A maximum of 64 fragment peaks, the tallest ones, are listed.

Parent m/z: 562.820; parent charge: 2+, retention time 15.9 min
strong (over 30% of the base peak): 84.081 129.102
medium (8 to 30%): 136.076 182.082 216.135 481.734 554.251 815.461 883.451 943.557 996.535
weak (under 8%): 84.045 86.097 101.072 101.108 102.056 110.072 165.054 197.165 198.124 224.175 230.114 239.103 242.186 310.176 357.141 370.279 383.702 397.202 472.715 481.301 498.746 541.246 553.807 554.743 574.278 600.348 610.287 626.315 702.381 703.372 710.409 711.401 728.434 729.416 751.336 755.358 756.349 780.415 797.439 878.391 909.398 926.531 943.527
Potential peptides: {"KLKETQSKY": "almost certain"}
Mods: none | Explained intensity: 46% | Bond coverage: 7 of 8 | Protein: Ankycorbin (RAI14, Q9P0K7) | Organism: Homo sapiens | Stretches of unproven order: T5-Q6
Ion assignments: y1 (182.082) | y2 (310.176) | y5 (626.315) | y6 (755.358) | y7 (883.451) | y8 (996.535) | b2 (242.186) | b3 (370.279) | b6 (728.434) | b7 (815.461) | b8 (943.557) | b2-H2O (224.175) | b6-NH3 (711.401) | b8-NH3 (926.531) | a1 (101.108) | immonium E-H2O (84.045) | immonium K-NH3 (84.081) | immonium L/I (86.097) | immonium Q (101.072) | immonium E (102.056) | immonium Y (136.076)

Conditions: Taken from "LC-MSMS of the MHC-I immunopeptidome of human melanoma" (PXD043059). The origin of the sample is Homo sapiens. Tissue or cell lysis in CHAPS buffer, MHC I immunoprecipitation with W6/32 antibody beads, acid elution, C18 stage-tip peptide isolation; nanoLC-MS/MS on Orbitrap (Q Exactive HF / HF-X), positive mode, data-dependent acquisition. The peptides were analyzed without enzymatic digestion.